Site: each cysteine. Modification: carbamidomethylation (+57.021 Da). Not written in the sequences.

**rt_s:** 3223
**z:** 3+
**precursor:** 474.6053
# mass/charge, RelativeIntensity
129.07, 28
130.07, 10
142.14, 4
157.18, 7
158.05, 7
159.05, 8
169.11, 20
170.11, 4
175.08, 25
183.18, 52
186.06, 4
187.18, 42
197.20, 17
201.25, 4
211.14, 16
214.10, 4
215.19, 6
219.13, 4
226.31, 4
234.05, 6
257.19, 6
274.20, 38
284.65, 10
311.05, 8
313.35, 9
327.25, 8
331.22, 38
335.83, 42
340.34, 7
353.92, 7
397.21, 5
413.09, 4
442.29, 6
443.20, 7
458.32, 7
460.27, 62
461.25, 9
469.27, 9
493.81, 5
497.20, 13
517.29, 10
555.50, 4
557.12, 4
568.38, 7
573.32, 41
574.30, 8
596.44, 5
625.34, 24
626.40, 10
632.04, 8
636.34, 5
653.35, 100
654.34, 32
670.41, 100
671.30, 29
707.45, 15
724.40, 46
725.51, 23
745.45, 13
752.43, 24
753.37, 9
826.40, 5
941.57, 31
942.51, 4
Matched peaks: 653.35 b6; 670.41 y6; 460.27 y4; 335.83 y6++; 573.32 y5; 331.22 y3; 274.20 y2; 654.34 b6 iso1; 671.30 y6 iso1; 129.07 a1; 175.08 y1; 752.43 b7; 497.20 b4; 461.25 y4 iso1; 753.37 b7 iso1; 159.05 immonium W; 311.05 b3; 574.30 y5 iso1; 568.38 a5; 443.20 y4-NH3; 442.29 y4-H2O; 257.19 y2-NH3; 826.40 y8; 636.34 b6-NH3; 596.44 b5
Proposed peptide: RPGWVGVPIEGVR
Reliability: near certain, 99%
Other possibilities: none found
PTMs: none; Theoretical neutral mass: 1420.7939 Da; Explained intensity: 58%; Cleavages seen: 10 of 12; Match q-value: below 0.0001; Source protein: Acyl-CoA synthase (MSMEG_5114, A0R2H4); Location: 290-302; Order not shown by the fragments: R1-G3

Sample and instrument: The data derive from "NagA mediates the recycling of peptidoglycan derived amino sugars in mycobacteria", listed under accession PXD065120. The analysed material came from Mycolicibacterium smegmatis. Recorded for this sample: material: whole cells; medium: Middlebrook 7H9; time: mid-exponential phase (OD600 0.8); genotype: nagA deletion mutant. Cleavage enzyme: trypsin. The mass spectrometer used for acquisition was Orbitrap Fusion. Expect fragment mass errors of up to 0.5 m/z.